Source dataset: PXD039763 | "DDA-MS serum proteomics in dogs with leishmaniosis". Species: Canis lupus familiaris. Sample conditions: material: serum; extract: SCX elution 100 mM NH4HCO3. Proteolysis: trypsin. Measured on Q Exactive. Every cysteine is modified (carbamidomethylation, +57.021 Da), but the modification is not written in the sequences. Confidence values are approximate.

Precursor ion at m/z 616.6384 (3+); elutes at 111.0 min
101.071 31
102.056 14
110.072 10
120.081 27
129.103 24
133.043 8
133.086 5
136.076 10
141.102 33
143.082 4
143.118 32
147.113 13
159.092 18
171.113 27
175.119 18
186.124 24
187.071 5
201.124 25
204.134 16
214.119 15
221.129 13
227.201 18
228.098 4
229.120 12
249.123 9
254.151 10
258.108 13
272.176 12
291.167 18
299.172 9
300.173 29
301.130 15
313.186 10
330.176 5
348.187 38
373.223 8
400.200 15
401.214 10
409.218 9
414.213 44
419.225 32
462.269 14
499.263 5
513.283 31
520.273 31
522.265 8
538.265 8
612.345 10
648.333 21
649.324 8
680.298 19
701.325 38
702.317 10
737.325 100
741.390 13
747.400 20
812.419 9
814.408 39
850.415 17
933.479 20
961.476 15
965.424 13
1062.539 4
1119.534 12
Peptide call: IWNVVEAADIGCTAGSGK
How sure: very high, 99%
Modifications: only the fixed ones
Monoisotopic mass: 1846.8883 Da
Matched intensity: 63%
Backbone bonds with an ion: 16 of 17
Measured neutral mass: 1846.893 Da
Annotated peaks: 102.06 immonium E; 129.10 y1-H2O; 133.04 immonium C(cam); 143.08 int AA; 143.12 int IG-CO; 147.11 y1; 159.09 immonium W; 171.11 int IG; 186.12 y2-H2O; 187.07 int AD; 201.12 int VE-CO; 204.13 y2; 214.12 int NV; 229.12 int VE; 258.11 int AAD; 272.18 a2; 291.17 y3; 300.17 b2; 301.13 int WN; 313.19 int NVV; 330.18 y4-H2O; 348.19 y4; 400.20 int WNV; 401.21 y5-H2O; 414.21 b3; 419.23 y5; 499.26 int WNVV; 513.28 b4; 520.27 y6; 612.35 b5; 680.30 y7; 737.33 y8; 741.39 b6; 812.42 b7; 850.42 y9; 965.42 y10